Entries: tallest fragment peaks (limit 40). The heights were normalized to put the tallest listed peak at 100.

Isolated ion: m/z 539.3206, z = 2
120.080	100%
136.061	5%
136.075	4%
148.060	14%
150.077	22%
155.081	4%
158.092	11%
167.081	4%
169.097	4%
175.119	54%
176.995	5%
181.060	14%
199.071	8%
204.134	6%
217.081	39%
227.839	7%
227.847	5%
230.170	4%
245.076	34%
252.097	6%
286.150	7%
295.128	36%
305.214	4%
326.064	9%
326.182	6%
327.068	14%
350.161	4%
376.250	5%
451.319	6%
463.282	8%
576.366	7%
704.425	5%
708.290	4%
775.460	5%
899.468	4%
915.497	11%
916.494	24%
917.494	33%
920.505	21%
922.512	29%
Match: (tmtpro)-ASLQAQR 0.99
Mods: a TMTpro tag on the N-terminus
Chemical formula: C39[13C]7H81N13[15N]2O14
Calculated mass: 1076.6263 Da
Precursor mass error: +0.3 ppm
Fragment ions: 158.092 [y_1-NH3] | 175.119 [y_1] | 286.150 [y_2-NH3] | 305.214 [whole tag] | 376.250 [b_1] | 463.282 [b_2] | 576.366 [b_3] | 704.425 [b_4] | 775.460 [b_5]

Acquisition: Taxon: Homo sapiens. Sample conditions: method: TMTpro 18-plex, Orbitrap HCD MS2. Proteins were cut into peptides with trypsin. Peptides were fragmented with HCD.